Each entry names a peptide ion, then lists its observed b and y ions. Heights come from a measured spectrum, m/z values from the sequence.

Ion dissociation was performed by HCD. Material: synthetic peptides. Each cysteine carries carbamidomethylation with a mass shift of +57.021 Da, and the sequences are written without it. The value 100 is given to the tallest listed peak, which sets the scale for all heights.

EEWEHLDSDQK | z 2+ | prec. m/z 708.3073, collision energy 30
147.113 / 46 "y1"
259.092 / 36 "b2"
275.171 / 80 "y2"
390.198 / 7 "y3"
421.704 / 22 "y7++"
445.172 / 12 "b3"
477.230 / 55 "y4"
486.225 / 7 "y8++"
574.214 / 10 "b4"
579.265 / 74 "y9++"
592.257 / 48 "y5"
643.786 / 21 "y10++"
705.341 / 56 "y6"
711.273 / 37 "b5"
824.357 / 35 "b6"
842.400 / 100 "y7"
939.384 / 33 "b7"
971.443 / 45 "y8"
1026.416 / 11 "b8"
1141.443 / 86 "b9"
1157.522 / 29 "y9"
1269.502 / 20 "b10"

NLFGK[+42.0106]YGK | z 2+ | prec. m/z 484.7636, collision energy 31
147.113 / 12 "y1"
204.134 / 10 "y2"
228.134 / 32 "b2"
367.198 / 34 "y3"
371.200 / 3 "y6++"
375.203 / 37 "b3"
427.742 / 2 "y7++"
432.224 / 1 "b4"
537.303 / 8 "y4"
594.325 / 79 "y5"
741.393 / 100 "y6"
854.477 / 5 "y7"

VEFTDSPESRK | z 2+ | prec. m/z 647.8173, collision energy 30
229.118 / 79 "b2"
352.190 / 4 "y6++"
376.187 / 16 "b3"
390.246 / 13 "y3"
409.704 / 4 "y7++"
460.228 / 15 "y8++"
477.234 / 5 "b4"
519.289 / 1 "y4"
533.762 / 100 "y9++"
592.261 / 6 "b5"
598.283 / 32 "y10++"
616.341 / 40 "y5"
679.293 / 3 "b6"
703.373 / 60 "y6"
818.400 / 50 "y7"
919.448 / 58 "y8"
1066.516 / 69 "y9"
1148.522 / 3 "b10"
1195.559 / 7 "y10"

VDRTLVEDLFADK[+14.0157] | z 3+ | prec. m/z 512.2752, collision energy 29
161.128 / 13 "y1"
247.634 / 8 "y4++"
276.155 / 12 "y2"
293.171 / 6 "b5++"
342.706 / 2 "b6++"
347.193 / 43 "y3"
371.204 / 2 "b3"
407.227 / 2 "b7++"
464.740 / 12 "b8++"
472.251 / 3 "b4"
494.261 / 100 "y4"
585.336 / 79 "b5"
607.345 / 33 "y5"
660.862 / 7 "y11++"
684.404 / 48 "b6"
718.375 / 18 "y12++"
722.372 / 57 "y6"
813.446 / 15 "b7"
851.415 / 45 "y7"
928.473 / 60 "b8"
950.483 / 7 "y8"
1041.557 / 15 "b9"